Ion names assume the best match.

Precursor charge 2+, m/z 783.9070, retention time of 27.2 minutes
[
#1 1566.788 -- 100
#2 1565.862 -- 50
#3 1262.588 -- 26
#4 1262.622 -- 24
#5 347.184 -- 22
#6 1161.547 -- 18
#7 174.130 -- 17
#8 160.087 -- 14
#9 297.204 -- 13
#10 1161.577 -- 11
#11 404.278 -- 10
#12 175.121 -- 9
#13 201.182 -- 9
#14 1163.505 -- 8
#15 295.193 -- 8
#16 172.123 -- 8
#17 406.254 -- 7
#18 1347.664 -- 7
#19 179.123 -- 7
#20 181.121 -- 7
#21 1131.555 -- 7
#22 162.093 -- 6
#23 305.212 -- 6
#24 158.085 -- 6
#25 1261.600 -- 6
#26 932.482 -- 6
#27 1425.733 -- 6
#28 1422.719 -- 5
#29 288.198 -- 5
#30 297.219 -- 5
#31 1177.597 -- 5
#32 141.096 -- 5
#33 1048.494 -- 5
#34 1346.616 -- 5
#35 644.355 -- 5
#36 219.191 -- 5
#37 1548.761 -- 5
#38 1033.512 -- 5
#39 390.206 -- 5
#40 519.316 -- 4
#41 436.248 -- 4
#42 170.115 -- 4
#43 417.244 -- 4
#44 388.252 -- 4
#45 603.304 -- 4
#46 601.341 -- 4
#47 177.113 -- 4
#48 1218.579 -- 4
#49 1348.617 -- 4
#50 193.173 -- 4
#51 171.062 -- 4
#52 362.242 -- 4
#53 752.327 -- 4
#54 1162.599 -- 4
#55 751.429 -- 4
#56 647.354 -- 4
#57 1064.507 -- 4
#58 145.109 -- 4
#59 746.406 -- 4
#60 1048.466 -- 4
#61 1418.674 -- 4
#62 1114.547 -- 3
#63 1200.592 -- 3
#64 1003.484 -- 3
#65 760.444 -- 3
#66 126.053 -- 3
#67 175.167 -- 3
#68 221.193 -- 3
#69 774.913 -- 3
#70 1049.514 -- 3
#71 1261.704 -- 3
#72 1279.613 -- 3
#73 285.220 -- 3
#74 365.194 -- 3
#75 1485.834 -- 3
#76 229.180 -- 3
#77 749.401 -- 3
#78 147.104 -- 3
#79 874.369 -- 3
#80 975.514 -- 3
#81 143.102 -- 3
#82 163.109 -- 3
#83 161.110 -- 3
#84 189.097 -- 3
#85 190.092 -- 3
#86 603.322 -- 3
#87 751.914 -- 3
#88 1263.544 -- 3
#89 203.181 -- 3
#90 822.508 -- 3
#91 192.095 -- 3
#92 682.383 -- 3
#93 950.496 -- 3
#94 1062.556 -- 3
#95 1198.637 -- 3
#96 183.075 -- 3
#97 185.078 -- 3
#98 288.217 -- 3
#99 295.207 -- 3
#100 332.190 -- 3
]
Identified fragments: 175.12 (y1); 288.20 (y2); 305.21 (intact tag); 365.19 (y6-NH3²⁺); 417.24 (y3); 436.25 (b1); 746.41 (y6); 774.91 (p-H2O²⁺); 932.48 (y8); 1049.51 (b7); 1114.55 (y10-NH3); 1131.56 (y10); 1261.60 (b9-H2O); 1262.59 (b9-NH3); 1279.61 (b9)
Proposed peptide: (+304.21)-MQAGEEVTELR
Est. probability: 90%
PTMs: an iTRAQ 8-plex tag on the N-terminus
Chemical formula: C58[13C]7H111N18[15N]O23S
Theoretical neutral mass: 1565.8026 Da
Mass error: -2.0 ppm
Bonds covered: 7 of 10
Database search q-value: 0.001
Taxon: Mus musculus

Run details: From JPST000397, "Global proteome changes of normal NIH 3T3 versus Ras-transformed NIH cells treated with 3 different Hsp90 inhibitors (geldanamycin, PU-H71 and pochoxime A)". Species sampled: Mus musculus. Conditions of this sample: material: cultured fibroblast cells; time: 24 h treatment; medium: DMEM with 10% fetal bovine serum; mixed in run: normal NIH-3T3 and Ras-transformed NIH-3T3 cells treated with vehicle (DMSO), geldanamycin, PU-H71 or pochoxime A. enzyme=trypsin. The mass spectrometer used for acquisition was TripleTOF 5600.